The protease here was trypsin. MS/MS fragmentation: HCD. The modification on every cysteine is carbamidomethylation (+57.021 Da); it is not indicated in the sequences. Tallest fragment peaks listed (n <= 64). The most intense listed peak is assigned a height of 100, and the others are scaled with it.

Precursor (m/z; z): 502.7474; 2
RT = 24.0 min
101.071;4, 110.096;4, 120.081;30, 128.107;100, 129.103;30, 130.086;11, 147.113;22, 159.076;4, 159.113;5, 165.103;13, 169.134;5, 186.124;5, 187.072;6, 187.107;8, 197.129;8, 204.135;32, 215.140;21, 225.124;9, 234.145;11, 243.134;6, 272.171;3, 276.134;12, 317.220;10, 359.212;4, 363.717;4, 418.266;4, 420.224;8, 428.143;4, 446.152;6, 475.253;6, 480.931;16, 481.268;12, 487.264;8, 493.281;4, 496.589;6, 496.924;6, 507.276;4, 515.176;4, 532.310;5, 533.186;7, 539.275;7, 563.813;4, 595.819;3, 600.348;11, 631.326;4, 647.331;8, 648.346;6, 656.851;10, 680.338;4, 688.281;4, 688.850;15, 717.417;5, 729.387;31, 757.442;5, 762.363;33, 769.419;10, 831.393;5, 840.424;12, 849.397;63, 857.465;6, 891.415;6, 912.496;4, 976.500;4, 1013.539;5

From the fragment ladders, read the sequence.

The precursor ion at m/z 502.7474 carries charge 2+, so its neutral mass is 1003.480 Da.

Take water plus a proton (19.018) as the start and read the y series from the C-terminus:
y1 147.113: +128.095 = K
y2 204.135: +57.022 = G
y3 317.220: +113.085 = L/I
y4 418.266: +101.046 = T
y5 532.310: +114.044 = N
y6 647.331: +115.021 = D
y7 762.363: +115.032 = D
y8 849.397: +87.034 = S
From the final y ion to the whole peptide (MH+): 155.09 = L/I with the terminal +42.01

b series from the N-terminal end, starting value H+ (1.007):
b2 243.134: +242.127 = perhaps E + L/I, or K + N (order unknown)
b ion 688.281: +445.147 = an unread stretch
Remainder from the last b ion to MH+ minus water: 298.20 = an unread stretch

[Acetyl]-LSDDNTIGK is the matched peptide, and its calculated mass is 1003.482 Da. These steps cannot tell L from I.

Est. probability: 99%
Peaks accounted for: 128.107 [a1] | 849.397 [y8] | 762.363 [y7] | 204.135 [y2] | 129.103 [y1-H2O] | 147.113 [y1] | 215.140 [a2] | 130.086 [y1-NH3] | 317.220 [y3] | 225.124 [b2-H2O] | 647.331 [y6] | 187.107 [y2-NH3] | 243.134 [b2] | 446.152 [DDNT internal] | 532.310 [y5] | 831.393 [y8-H2O] | 186.124 [y2-H2O] | 688.281 [b6] | 418.266 [y4]